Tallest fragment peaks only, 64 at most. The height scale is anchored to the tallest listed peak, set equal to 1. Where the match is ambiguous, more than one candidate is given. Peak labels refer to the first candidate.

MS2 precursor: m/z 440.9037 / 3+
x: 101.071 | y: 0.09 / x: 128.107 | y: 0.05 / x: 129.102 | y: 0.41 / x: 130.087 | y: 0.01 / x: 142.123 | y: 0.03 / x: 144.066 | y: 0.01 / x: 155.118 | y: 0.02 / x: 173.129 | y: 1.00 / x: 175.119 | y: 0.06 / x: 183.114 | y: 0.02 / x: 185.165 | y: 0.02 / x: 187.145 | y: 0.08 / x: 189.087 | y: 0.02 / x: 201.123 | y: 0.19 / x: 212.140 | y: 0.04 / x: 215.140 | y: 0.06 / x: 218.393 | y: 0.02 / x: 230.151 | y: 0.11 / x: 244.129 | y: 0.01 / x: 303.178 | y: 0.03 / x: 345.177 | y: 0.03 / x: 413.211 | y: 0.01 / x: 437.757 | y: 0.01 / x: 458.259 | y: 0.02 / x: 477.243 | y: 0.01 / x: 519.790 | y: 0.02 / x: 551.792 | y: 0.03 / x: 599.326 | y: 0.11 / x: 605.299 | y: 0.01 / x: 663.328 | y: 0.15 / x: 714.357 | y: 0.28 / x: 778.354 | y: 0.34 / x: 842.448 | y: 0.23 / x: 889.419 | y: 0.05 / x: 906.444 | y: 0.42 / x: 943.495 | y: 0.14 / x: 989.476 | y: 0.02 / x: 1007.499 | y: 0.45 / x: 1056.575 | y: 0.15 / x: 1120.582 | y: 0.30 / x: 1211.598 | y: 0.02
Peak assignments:
imm Q 101.071
a2 173.129
y1 175.119
b2-H2O 183.114
internal IT-CO 187.145
b2 201.123
internal TK-H2O 212.140
internal IT 215.140
internal TK 230.151
internal KD 244.129
y2 303.178
internal TKD 345.177
internal ITKD 458.259
y10-H2O++ 551.792
y6-CH4SO 599.326
y6 663.328
y7-CH4SO 714.357
y7 778.354
y8-CH4SO 842.448
y8-NH3 889.419
y8 906.444
y9-CH4SO 943.495
y9-H2O 989.476
y9 1007.499
y10 1120.582
First choice: TVITKDGGM[+15.9949]VQR
Confidence: confident, 99%
Other candidates: none close
Formula: C54H97N17O19S
Monoisotopic mass: 1319.6867 Da
Error: +1.9 ppm
Bond coverage: 7 of 11
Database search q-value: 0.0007
Protein: Protein CLEC16A (CLEC16A, Q2KHT3)
Order not shown by the fragments: T1-V2, G7-V10

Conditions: The material is from Homo sapiens. The sample: extract: MHC class I immunoprecipitated peptides. No protease was used to prepare these peptides. MS/MS acquired on orbitrap.